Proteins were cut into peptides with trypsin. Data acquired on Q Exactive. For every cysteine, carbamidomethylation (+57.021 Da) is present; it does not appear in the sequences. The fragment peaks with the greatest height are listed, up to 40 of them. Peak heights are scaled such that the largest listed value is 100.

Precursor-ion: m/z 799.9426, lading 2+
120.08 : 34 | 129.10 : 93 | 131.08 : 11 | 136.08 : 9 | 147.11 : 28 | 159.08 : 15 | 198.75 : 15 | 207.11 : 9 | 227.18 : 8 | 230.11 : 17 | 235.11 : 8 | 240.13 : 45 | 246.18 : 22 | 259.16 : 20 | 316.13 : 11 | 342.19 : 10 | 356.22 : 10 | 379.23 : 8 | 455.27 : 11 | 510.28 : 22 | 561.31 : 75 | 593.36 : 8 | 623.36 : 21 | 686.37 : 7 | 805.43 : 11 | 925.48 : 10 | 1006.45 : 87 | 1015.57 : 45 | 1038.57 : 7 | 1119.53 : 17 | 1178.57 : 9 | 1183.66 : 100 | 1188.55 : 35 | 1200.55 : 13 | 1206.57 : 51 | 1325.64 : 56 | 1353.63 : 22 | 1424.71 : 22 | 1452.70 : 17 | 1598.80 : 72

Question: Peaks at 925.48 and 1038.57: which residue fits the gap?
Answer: Gap: 113.09 | Match: leucine or isoleucine (L/I) | Residue mass: 113.08

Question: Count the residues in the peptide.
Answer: 15 residues in total.

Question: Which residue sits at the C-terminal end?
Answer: Lysine, K.

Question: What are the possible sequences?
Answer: SAEKPAPIMIPSMVK
Probability: 90%

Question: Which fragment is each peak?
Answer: 1183.66 (y11) | 129.10 (y1-H2O) | 561.31 (y5) | 1015.57 (y9) | 147.11 (y1) | 510.28 (int. PAPIM) | 246.18 (y2) | 623.36 (int. PAPIMI) | 159.08 (b2) | 316.13 (int. PSM) | 455.27 (int. PIMI) | 131.08 (a2) | 805.43 (y7) | 925.48 (b9) | 342.19 (int. PIM) | 379.23 (int. PAPI) | 1038.57 (b10)
Likely interfering peptide: AYLREEEDLSFVK, charge 2, m/z 799.91; its peaks: 235.11 (b2) | 593.36 (y5) | 1006.45 (b8) | 1119.53 (b9) | 1206.57 (b10) | 1353.63 (b11) | 1452.70 (b12)